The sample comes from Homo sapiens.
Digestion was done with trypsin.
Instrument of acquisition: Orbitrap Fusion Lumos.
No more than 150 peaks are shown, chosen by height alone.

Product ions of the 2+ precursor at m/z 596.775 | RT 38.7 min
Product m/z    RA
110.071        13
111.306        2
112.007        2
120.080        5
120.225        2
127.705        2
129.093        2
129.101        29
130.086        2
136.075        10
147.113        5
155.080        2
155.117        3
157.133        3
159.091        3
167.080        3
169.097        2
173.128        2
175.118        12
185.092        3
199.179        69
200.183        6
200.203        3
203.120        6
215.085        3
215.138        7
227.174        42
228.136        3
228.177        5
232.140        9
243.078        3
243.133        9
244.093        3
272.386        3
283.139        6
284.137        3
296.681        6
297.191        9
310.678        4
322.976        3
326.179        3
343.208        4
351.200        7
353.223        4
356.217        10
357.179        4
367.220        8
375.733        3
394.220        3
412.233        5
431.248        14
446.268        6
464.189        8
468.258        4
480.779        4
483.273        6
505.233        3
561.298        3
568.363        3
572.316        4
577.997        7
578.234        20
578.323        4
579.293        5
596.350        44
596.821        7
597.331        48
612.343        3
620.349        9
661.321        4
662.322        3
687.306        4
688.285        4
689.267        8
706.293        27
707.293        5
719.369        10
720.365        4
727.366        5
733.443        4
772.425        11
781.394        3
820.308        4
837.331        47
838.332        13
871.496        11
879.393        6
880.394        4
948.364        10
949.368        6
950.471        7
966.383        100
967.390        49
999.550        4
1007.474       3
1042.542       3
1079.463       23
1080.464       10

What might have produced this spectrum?
ILEMQNCEGR
Conf.: very strong, 99%

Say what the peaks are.
175.118 → y1
199.179 → a2
200.183 → a2 13C
215.138 → internal LE-CO
227.174 → b2
228.177 → b2 13C
232.140 → y2
243.133 → internal LE
356.217 → b3
464.189 → y4
578.234 → y5
688.285 → y6-H2O
689.267 → y6-NH3
706.293 → y6
707.293 → y6 13C
820.308 → y7-NH3
837.331 → y7
838.332 → y7 13C
948.364 → y8-H2O
949.368 → y8-H2O 13C
966.383 → y8
967.390 → y8 13C
1079.463 → y9
1080.464 → y9 13C